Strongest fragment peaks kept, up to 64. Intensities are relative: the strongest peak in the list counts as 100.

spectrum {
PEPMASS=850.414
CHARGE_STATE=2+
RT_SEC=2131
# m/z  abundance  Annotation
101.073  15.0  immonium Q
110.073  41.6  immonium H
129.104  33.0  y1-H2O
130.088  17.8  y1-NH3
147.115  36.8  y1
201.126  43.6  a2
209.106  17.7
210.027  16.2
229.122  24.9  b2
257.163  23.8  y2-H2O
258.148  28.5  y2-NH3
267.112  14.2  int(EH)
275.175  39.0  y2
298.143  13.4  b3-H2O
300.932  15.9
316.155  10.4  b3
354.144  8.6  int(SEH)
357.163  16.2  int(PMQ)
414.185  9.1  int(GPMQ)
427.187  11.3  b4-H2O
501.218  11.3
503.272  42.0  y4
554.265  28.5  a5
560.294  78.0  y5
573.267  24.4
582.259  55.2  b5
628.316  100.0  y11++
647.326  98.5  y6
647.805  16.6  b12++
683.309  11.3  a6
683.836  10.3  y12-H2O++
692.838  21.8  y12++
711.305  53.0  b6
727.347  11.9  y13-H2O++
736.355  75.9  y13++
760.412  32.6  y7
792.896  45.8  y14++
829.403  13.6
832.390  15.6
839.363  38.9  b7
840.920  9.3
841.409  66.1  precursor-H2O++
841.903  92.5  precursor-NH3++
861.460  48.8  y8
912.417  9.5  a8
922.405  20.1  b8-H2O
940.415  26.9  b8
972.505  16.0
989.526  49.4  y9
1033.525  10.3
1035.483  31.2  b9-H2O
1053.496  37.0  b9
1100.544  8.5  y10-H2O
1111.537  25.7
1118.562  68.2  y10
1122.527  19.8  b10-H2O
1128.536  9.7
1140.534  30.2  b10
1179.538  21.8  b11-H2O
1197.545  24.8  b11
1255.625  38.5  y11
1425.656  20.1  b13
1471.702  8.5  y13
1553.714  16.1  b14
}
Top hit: DLSEHEQTLSGPMQK - very high, 99%
Calculated mass: 1698.7883 Da | Intensity explained: 90%

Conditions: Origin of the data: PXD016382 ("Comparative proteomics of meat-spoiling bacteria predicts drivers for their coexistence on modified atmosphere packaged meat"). Sample conditions: material: bacterial cells; medium: meat simulation medium; time: exponential growth phase. The peptides result from digestion with trypsin. The measurements used Q Exactive HF-X as the mass spectrometer and HCD for fragmentation.